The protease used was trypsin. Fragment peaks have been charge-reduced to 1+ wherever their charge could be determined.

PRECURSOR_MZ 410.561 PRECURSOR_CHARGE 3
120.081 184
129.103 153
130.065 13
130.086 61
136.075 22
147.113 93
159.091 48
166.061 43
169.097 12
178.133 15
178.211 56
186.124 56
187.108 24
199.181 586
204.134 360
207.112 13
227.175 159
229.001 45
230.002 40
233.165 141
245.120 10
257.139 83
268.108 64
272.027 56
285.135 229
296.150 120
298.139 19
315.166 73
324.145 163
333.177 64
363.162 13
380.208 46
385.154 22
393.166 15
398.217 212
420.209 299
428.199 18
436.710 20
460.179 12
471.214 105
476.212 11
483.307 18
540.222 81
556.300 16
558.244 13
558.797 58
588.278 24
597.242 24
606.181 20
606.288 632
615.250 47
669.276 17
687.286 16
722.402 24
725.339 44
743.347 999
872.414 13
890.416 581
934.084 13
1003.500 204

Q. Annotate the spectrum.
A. y1 +K = 147.113 | y2 +G = 204.134 | y3 +E = 333.177 | y4 +S = 420.209 | y5 +W = 606.288 | y6 +H = 743.347 | y7 +F = 890.416 | y8 +L = 1003.500 | y9++ +L = 558.797 | b2 +IL = 227.175 | y1-H2O = 129.103 | y1-NH3 = 130.086 | y2-H2O = 186.124 | y2-NH3 = 187.108 | y3-H2O = 315.166 | y5-H2O = 588.278 | y6-H2O = 725.339 | y7-H2O = 872.414 | y7-H2O++ = 436.710 | a2 = 199.181 | internal FH-CO = 257.139 | internal FH = 285.135 | internal HW-CO = 296.150 | internal HW = 324.145 | internal LFH = 398.217 | internal FHW = 471.214 | internal HWSE = 540.222 | internal FHWS = 558.244 | imm F = 120.081 | imm W = 159.091

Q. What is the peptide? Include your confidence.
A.
1. ILLFHWSEGK (confident, 99%)

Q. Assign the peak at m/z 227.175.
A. Ion: b2. m/z: 227.175. Corresponds to the first 2 residues (IL), charge 1+.

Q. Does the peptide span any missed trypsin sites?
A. No site was missed.

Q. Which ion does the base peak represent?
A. m/z 743.347 is assigned as y6, that is, the last 6 residues (HWSEGK), charge 1+.

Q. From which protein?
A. DNA damage-binding protein 1 (LOC118275635, A0A9R0DQB9, Spodoptera frugiperda), residues 845 to 854 (other genes whose proteins hold it: 2).